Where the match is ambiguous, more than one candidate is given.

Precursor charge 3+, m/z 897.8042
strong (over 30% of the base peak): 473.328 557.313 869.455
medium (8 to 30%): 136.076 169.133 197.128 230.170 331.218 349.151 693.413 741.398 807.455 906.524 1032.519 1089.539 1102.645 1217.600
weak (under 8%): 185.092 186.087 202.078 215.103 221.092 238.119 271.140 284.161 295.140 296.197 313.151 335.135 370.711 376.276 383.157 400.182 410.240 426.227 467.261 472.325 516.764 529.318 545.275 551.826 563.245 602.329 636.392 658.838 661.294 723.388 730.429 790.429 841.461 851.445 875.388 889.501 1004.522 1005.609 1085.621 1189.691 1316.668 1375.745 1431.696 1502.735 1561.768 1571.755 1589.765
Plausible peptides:
1. [TMT6plex]-TPEPSQYGQVDASPVVNGYPK[TMT6plex], almost certain, 99%
Elemental formula: C115[13C]8H189N27[15N]2O38 | Precursor error: -1.8 ppm | Explained intensity: 90% | Source protein: VWA domain-containing protein (EU348_11680, A0A411DND8) | Residues: 30-50 | Precursor neutral mass: 2690.391 Da
Identified fragments: y1 = 376.276, y2 = 473.328, y3 = 636.392, y4 = 693.413, y5 = 807.455, y6 = 906.524, y8 = 1102.645, y8++ = 551.826, y11 = 1375.745, b1 = 331.218, b3 = 557.313, b5 = 741.398, b6 = 869.455, b7 = 1032.519, b8 = 1089.539, b9 = 1217.600, b10 = 1316.668, b11 = 1431.696, b12 = 1502.735, b13 = 1589.765, y5-NH3 = 790.429, y6-NH3 = 889.501, y8-NH3 = 1085.621, b5-H2O = 723.388, b6-H2O = 851.445, b13-H2O = 1571.755, a3 = 529.318, a6 = 841.461, a7 = 1004.522, a13 = 1561.768, internal-PV-CO = 169.133, internal-PS = 185.092, internal-GQ = 186.087, internal-PV = 197.128, internal-VD = 215.103, internal-YG = 221.092, internal-VNG = 271.140, internal-SPV = 284.161, internal-PSQ-H2O = 295.140, internal-PVV = 296.197, internal-PSQ = 313.151, internal-NGY = 335.135, internal-QYG = 349.151, internal-GQVD = 400.182, internal-PVVN = 410.240, internal-PVVNG = 467.261, internal-PSQYGQ = 661.294, Y immonium = 136.076, cleaved tag = 230.170

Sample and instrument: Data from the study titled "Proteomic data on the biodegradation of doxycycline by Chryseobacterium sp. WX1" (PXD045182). The sample was obtained from Chryseobacterium sp. P567. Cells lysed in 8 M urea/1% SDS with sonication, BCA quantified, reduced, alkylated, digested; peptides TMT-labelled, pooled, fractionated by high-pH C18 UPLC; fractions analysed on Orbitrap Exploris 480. Recorded for this sample: strain: WX1; material: cells; time: 24 h; medium: doxycycline degradation medium. The enzyme used for digestion was trypsin. Fragmentation: HCD; instrument: Orbitrap Exploris 480.